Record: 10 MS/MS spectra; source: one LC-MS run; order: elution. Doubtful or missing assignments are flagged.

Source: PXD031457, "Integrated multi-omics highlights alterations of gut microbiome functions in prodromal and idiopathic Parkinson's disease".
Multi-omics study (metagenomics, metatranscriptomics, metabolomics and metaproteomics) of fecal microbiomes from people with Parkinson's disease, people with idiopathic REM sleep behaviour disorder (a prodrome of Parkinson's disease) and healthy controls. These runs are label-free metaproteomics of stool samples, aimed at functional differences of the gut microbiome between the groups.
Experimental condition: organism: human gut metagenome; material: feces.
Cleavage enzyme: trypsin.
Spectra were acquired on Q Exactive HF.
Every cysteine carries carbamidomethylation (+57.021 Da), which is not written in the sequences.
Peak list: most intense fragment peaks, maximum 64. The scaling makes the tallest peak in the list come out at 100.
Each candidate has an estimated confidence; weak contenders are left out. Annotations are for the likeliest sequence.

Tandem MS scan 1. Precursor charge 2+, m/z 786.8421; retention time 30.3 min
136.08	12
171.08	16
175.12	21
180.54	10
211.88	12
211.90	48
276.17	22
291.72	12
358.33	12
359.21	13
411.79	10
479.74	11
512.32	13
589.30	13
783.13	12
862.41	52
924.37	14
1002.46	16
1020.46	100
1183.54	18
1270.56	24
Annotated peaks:
  175.12 y1 +R
  359.21 y3 +SP
  589.30 y5 +TE
  862.41 y8 +GSE
  1020.46 y10 +GT
  1183.54 y11 +Y
  1270.56 y12 +S
  1002.46 y10-18
  136.08 imm. Y
Suggested sequence: GGSTSYGTGSETESPR
Match confidence: very likely
Formula: C62H97N19O29
Error: -0.2 ppm
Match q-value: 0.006

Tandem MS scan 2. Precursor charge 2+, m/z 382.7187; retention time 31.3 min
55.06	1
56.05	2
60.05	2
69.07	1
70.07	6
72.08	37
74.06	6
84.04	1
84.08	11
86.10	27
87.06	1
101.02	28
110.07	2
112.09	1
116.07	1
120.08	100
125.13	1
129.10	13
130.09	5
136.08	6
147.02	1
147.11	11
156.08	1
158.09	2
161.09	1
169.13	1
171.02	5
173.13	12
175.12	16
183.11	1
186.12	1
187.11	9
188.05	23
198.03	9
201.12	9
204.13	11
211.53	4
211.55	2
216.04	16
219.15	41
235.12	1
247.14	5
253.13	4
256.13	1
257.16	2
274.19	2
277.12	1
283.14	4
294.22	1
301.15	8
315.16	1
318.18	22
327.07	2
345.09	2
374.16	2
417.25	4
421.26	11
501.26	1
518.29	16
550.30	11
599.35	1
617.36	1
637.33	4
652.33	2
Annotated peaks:
  147.11 y1 +K
  204.13 y2 +G
  318.18 y3 +N
  417.25 y4 +V
  518.29 y5 +T
  617.36 y6 +V
  247.14 b2 +FV
  129.10 y1-18
  130.09 y1-17
  186.12 y2-18
  187.11 y2-17
  301.15 y3-17
  501.26 y5-17
  599.35 y6-18
  219.15 a2
  173.13 internal VT-28
  183.11 internal VT-18
  201.12 internal VT
  315.16 internal TVN
  72.08 imm. V
  74.06 imm. T
  84.08 imm. K-17
  87.06 imm. N
  120.08 imm. F
Suggested sequence: FVTVNGK
Match confidence: very likely
Formula: C35H57N9O10
Error: +0.0 ppm
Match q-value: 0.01

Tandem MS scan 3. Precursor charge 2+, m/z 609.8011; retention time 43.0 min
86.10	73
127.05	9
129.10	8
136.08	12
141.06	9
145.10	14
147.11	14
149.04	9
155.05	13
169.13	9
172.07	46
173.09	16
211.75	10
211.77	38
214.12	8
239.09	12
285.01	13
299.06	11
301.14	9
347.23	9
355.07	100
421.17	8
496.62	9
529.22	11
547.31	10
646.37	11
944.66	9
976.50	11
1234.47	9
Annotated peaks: -
Suggested sequence: unknown

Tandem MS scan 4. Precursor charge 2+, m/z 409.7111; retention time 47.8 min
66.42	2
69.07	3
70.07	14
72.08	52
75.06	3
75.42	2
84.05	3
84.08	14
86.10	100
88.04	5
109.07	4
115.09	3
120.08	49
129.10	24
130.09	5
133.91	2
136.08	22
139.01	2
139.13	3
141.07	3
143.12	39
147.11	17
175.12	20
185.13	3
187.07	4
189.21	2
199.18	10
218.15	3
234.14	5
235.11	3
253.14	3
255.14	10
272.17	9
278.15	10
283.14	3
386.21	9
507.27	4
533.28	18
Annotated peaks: -
Suggested sequence: unidentified

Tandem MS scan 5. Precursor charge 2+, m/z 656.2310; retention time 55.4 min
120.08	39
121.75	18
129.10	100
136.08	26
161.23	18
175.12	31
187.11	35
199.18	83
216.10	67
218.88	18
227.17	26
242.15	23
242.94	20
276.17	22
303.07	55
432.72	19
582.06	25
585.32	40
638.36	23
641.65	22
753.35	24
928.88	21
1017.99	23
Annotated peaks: -
Suggested sequence: unidentified

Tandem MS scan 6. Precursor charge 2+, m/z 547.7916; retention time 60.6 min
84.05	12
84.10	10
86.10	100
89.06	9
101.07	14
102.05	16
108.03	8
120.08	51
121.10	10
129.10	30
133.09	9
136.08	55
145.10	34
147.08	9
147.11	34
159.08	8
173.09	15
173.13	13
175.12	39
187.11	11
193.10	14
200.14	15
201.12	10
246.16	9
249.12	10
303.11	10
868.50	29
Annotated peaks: -
Suggested sequence: no peptide assigned

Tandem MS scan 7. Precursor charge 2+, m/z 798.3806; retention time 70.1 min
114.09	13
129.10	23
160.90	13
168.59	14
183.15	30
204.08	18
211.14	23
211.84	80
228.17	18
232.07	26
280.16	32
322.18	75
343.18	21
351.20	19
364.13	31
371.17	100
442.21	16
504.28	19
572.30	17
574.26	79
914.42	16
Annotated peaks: -
Suggested sequence: no peptide assigned

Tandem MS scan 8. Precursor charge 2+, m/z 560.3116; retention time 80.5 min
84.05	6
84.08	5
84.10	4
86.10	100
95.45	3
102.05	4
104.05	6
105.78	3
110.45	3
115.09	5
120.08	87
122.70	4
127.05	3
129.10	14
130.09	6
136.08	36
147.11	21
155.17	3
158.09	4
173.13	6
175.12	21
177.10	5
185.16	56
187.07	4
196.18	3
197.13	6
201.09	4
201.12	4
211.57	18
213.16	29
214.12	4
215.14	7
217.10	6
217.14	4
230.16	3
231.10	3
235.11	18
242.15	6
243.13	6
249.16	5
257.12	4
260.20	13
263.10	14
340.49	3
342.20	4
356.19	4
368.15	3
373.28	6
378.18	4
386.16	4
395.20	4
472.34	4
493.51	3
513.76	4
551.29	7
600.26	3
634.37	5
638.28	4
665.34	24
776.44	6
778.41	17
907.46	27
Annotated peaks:
  175.12 y1 +R
  395.20 y3 +GY
  551.29 y5 +GV
  665.34 y6 +N
  778.41 y7 +I
  907.46 y8 +E
  213.16 b2 +VL
  342.20 b3 +E
  158.09 y1-17
  378.18 y3-17
  185.16 a2
  214.12 internal GVG
  215.14 internal LE-28
  243.13 internal LE
  84.05 imm. E-18
  86.10 imm. L/I
  102.05 imm. E
  136.08 imm. Y
Suggested sequence: VLEINGVGYR
Match confidence: very likely
Formula: C50H82N14O15
Error: +0.2 ppm
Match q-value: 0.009

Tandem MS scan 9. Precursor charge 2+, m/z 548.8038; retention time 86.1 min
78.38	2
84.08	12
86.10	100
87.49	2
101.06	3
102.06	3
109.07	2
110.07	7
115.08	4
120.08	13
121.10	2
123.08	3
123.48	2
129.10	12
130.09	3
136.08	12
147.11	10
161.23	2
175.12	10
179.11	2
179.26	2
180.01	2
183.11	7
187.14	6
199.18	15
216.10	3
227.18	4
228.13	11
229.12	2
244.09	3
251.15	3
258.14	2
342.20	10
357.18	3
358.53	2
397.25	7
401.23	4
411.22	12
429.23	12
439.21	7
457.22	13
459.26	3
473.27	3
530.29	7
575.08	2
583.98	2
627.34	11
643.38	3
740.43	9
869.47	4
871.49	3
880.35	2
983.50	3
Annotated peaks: -
Suggested sequence: no reliable match

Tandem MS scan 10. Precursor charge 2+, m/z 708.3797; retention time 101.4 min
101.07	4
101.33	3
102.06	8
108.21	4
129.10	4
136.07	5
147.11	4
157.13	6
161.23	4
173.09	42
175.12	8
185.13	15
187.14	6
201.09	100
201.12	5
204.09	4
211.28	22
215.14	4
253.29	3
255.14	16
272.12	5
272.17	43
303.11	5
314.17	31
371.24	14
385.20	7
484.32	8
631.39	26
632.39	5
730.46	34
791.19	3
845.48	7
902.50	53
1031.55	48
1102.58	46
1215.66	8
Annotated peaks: -
Suggested sequence: none found